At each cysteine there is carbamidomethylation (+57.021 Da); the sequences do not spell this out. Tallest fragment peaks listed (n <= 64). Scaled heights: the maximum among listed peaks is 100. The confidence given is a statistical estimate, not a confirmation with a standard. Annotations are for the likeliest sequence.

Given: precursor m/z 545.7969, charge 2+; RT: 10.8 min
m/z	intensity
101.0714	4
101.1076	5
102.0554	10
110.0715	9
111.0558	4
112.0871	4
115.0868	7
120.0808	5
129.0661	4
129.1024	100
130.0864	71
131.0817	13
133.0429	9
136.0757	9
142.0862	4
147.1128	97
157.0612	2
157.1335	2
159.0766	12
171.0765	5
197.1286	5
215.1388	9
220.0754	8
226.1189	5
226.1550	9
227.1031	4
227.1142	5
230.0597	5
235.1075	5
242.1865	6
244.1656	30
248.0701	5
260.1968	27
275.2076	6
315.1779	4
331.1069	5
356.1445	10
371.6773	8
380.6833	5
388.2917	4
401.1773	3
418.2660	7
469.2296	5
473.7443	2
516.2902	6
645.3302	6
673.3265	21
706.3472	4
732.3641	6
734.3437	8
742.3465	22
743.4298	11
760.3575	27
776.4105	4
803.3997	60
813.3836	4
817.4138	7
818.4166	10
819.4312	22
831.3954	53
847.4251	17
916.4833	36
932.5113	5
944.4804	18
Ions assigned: 147.1128 (y1 +K), 260.1968 (y2 +L), 418.2660 (y4 +SA), 776.4105 (y8), 932.5113 (y9 +R), 159.0766 (b2 +AS), 315.1779 (b3 +R), 673.3265 (b7), 760.3575 (b8 +S), 380.6833 (b8^2), 831.3954 (b9 +A), 944.4804 (b10 +L), 129.1024 (y1-H2O), 130.0864 (y1-NH3), 242.1865 (y2-H2O), 742.3465 (b8-H2O), 371.6773 (b8-H2O^2), 813.3836 (b9-H2O), 131.0817 (a2), 645.3302 (a7), 732.3641 (a8), 803.3997 (a9), 916.4833 (a10), 101.1076 (Imm-K), 102.0554 (Imm-E), 112.0871 (Imm-R-NH3)
Likeliest peptide: ASRSAAESALK [99%]
Mods: none
Theoretical neutral mass: 1089.5778 Da
Mass error: +1.3 ppm
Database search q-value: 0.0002
Protein match: Cingulin (Cgn, P59242)
Measured neutral mass: 1089.579 Da
Residues whose order the peaks leave open: A1-S2, S4-E7

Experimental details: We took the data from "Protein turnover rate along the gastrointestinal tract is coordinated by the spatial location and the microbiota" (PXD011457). The biological material was derived from Mus musculus. Conditions of this sample: fraction: SAX fraction pH 11. Peptides were produced with trypsin as the protease. MS/MS fragmentation: HCD.